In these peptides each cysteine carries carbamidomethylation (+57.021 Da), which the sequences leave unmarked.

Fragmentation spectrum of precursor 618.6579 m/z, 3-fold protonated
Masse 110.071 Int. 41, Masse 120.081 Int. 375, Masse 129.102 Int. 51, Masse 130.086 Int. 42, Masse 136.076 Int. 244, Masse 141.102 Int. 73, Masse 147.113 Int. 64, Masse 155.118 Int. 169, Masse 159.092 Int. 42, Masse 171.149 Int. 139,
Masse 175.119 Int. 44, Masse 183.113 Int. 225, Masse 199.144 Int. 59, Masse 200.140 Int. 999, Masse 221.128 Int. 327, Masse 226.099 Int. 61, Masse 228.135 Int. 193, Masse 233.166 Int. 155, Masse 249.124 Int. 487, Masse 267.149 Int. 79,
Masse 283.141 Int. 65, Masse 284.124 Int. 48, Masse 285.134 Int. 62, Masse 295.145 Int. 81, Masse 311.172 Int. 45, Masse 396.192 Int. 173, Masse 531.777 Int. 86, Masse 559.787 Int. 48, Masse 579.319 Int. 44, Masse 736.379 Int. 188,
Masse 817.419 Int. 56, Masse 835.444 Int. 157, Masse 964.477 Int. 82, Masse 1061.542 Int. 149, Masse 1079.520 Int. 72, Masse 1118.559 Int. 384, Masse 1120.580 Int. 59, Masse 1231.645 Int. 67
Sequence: NITFFIGPEVSAHFFK (firm, 99%)
Chemical formula: C91H128N20O22 | Theoretical neutral mass: 1852.9512 Da | Species: Solanum lycopersicum | Order not fixed by the main ion series: N1-I2, T3-F5, S11-H13
Interpreted peaks: 147.113 -> y1, 221.128 -> y3²⁺, 736.379 -> y6, 835.444 -> y7, 964.477 -> y8, 1061.542 -> y9, 1118.559 -> y10, 559.787 -> y10²⁺, 1231.645 -> y11, 228.135 -> b2, 129.102 -> y1-H2O, 130.086 -> y1-NH3, 311.172 -> b3-H2O, 200.140 -> a2, 249.124 -> internal TF, 267.149 -> internal FF-CO, 284.124 -> internal GPE, 285.134 -> internal HF, 295.145 -> internal FF, 396.192 -> internal TFF, 110.071 -> imm(H), 120.081 -> imm(F)

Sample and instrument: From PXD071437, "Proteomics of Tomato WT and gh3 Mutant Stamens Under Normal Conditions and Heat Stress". The sample was obtained from Solanum lycopersicum. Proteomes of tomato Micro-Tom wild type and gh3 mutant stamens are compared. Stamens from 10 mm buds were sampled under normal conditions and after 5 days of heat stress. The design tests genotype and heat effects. Experimental condition: strain: Micro-Tom; material: stamens from 10 mm floral buds. Cleavage enzyme: trypsin. Spectra from Q Exactive.